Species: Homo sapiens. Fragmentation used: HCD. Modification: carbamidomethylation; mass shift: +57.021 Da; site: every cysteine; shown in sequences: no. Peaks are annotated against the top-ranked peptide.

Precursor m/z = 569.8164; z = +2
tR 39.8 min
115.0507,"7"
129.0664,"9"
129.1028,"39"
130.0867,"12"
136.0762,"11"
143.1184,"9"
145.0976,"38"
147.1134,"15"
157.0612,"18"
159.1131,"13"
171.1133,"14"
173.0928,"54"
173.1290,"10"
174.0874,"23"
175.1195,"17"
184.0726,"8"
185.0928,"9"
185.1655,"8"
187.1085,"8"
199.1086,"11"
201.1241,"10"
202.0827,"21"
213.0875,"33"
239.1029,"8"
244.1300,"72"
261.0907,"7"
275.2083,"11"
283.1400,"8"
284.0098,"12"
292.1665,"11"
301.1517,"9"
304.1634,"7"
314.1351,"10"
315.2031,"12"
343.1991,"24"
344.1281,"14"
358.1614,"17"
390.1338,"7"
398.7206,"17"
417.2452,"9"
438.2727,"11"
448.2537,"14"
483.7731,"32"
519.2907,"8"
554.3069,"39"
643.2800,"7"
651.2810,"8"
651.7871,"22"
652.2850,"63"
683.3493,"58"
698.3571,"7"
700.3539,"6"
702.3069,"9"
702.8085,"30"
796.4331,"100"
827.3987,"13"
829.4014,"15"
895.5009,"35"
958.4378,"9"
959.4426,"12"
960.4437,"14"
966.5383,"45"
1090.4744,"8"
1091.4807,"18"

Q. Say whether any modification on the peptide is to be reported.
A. No modifications to list.

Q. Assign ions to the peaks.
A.
175.1195,y1 +R
304.1634,y2 +E
417.2452,y3 +L
554.3069,y4 +H
683.3493,y5 +E
796.4331,y6 +I
398.7206,y6^2
895.5009,y7 +V
448.2537,y7^2
966.5383,y8 +A
483.7731,y8^2
519.2907,y9^2 +A
173.0928,b2 +TA
244.1300,b3 +A
343.1991,b4 +V
438.2727,b5-H2O
145.0976,a2
315.2031,a4
143.1184,int(AV-CO)
171.1133,int(AV)

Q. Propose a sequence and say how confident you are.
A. TAAVIEHLER 99%